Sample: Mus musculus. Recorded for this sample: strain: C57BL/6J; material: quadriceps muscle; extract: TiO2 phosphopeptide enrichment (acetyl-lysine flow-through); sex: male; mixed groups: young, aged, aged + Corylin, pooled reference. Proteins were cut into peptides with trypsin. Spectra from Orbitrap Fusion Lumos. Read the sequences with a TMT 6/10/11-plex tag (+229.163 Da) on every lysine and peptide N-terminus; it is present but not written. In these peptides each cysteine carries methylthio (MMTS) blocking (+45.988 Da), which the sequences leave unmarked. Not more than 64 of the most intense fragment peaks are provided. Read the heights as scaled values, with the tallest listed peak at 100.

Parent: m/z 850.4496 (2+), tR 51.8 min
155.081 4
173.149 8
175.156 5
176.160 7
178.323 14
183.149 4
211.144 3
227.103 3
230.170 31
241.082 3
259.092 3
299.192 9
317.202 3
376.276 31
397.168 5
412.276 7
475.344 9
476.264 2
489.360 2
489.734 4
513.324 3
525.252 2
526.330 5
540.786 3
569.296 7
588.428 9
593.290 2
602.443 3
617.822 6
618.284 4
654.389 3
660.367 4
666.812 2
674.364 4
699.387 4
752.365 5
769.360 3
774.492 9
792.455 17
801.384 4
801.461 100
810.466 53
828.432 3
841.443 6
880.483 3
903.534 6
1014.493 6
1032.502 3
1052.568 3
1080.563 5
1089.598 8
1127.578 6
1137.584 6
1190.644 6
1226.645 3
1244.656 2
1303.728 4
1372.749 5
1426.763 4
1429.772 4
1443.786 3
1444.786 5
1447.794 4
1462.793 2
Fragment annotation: y(1)+ +K 376.276 | y(2)+ +V 475.344 | y(3)+ +L 588.428 | y(5)+ +GE 774.492 | y(6)+ +E 903.534 | y(8)+ +GE 1089.598 | y(9)+ +T 1190.644 | y(10)+ +L 1303.728 | b(1)+ +S(ph) 397.168 | b(2)-H3PO4+ 412.276 | b(3)-H3PO4+ 513.324 | b(3)-H2O+ 593.290 | b(5)-H3PO4+ 699.387 | b(6)-H3PO4+ 828.432 | b(8)-H3PO4+ 1014.493 | b(9)-H3PO4+ 1127.578 | b(10)-H3PO4+ 1226.645 | p-H3PO4++ 801.461 | p-H2O++ 841.443 | internal EE-H2O 241.082 | internal EE 259.092 | cleaved tag 230.170
Match: S(ph)LTGEEGELVK, 0.99
Modifications: phosphorylation on S1; Chemical formula: C65[13C]8H125N14[15N]2O27P; Calculated monoisotopic mass: 1698.8847 Da; Backbone bonds with an ion: 8 of 10; Source protein: Sphingosine-1-phosphate phosphatase 1 (Sgpp1, Q9JI99); Protein's organism: Mus musculus; Observed mass: 1698.885 Da; Peptide ends: one end was not made by the enzyme